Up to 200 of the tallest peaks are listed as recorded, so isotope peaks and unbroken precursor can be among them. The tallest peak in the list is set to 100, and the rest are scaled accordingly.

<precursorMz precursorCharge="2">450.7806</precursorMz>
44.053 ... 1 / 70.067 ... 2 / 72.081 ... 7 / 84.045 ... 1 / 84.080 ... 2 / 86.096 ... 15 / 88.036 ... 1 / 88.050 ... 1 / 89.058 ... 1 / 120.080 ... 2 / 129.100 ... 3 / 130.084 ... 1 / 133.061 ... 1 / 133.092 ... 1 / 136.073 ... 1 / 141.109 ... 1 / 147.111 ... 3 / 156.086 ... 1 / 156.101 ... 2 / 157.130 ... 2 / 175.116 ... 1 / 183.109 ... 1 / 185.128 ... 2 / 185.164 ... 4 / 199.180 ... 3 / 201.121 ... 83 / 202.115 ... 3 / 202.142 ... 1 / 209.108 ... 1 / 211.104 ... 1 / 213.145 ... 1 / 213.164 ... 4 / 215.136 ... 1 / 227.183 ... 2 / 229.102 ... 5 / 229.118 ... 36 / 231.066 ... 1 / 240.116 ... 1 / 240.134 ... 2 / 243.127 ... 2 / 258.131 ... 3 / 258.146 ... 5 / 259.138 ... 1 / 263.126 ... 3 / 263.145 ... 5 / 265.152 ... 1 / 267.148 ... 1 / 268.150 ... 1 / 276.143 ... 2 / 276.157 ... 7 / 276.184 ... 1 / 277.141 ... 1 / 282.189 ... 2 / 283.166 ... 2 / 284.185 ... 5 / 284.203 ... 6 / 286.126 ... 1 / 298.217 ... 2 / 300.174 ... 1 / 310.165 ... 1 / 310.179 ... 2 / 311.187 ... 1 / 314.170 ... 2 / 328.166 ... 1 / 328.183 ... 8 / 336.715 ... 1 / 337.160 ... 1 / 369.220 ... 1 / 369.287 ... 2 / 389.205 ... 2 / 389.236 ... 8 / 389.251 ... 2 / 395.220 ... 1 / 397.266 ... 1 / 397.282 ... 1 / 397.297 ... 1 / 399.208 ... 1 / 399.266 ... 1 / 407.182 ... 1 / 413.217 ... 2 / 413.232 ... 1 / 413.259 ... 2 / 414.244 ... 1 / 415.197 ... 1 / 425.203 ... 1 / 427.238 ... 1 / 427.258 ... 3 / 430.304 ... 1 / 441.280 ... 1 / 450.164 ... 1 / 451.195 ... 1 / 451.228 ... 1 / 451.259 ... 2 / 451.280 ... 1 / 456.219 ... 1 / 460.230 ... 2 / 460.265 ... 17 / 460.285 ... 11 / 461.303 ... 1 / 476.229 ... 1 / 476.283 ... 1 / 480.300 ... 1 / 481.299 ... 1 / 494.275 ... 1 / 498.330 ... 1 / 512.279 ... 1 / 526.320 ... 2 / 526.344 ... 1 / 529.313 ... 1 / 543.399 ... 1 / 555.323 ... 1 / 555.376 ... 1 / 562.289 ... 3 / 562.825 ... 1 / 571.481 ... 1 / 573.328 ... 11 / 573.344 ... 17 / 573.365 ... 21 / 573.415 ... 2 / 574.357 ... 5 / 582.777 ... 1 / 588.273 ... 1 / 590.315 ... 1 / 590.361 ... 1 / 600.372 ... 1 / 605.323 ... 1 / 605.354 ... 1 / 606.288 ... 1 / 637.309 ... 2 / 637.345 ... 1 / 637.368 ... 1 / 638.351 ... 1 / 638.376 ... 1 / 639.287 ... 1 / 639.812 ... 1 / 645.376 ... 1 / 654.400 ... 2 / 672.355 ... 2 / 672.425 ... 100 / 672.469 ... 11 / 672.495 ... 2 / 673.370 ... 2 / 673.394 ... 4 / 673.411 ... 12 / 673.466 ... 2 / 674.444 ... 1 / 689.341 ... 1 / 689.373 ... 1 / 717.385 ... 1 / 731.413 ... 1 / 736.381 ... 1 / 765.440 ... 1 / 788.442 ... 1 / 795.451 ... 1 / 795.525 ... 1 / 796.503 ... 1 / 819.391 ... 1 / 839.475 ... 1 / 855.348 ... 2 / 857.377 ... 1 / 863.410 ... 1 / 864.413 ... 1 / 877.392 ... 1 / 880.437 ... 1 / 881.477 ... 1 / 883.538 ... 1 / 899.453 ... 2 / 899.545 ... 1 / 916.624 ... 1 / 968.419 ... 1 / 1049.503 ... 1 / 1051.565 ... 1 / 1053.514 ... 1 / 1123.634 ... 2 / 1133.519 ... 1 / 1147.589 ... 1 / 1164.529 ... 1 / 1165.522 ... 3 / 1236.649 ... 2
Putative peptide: DIVLALEK
Estimated confidence: 99%
Chemical formula: C41H73N9O13; Calculated mass: 899.5328 Da; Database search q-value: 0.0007; Protein: Glutamine synthetase (Lreu_1202, A5VKT5); Measured neutral mass: 899.547 Da
Identified fragments: 147.11 is y1, 276.16 is y2, 389.24 is y3, 460.29 is y4, 573.37 is y5, 672.43 is y6, 336.72 is y6++, 229.12 is b2, 328.18 is b3, 441.28 is b4, 129.10 is y1-H2O, 130.08 is y1-NH3, 258.15 is y2-H2O, 654.40 is y6-H2O, 211.10 is b2-H2O, 310.18 is b3-H2O, 88.04 is a1, 201.12 is a2, 157.13 is int LA-CO, 185.13 is int LA, 314.17 is int ALE, 397.28 is int IVLA, 427.26 is int LALE, 72.08 is V immonium, 84.05 is E-H2O immonium, 84.08 is K-NH3 immonium, 86.10 is L/I immonium

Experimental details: The proteins were cleaved with trypsin. Measured on TripleTOF 5600.